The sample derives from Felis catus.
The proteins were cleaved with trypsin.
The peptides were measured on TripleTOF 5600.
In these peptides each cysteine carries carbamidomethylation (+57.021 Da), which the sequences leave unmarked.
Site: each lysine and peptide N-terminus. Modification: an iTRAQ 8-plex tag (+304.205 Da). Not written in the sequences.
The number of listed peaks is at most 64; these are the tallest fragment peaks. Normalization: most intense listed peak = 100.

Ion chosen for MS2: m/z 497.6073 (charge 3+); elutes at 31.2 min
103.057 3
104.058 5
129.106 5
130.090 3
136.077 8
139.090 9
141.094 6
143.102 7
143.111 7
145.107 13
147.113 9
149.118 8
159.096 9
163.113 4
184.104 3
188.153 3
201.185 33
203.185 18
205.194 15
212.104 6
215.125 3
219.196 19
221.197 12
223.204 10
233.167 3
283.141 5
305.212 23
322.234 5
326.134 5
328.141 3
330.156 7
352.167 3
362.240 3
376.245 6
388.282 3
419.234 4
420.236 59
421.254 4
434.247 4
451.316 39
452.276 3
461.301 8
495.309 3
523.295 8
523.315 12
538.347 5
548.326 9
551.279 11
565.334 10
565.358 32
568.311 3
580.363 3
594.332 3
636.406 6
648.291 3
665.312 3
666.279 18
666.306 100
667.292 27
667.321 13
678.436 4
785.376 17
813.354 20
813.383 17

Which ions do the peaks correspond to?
[(451.316, "y1"), (565.358, "y2"), (678.436, "y3"), (420.236, "b1"), (551.279, "b2"), (666.306, "b3"), (813.383, "b4"), (548.326, "y2-NH3"), (648.291, "b3-H2O"), (523.295, "a2"), (785.376, "a4"), (305.212, "whole tag")]

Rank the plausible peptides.
1. DMDFLNK: 99%

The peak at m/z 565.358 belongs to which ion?
m/z 565.358 represents y2, namely the last 2 residues (NK), charge 1+.

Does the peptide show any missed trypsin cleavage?
None.

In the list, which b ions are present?
b1, b2, b3 and b4.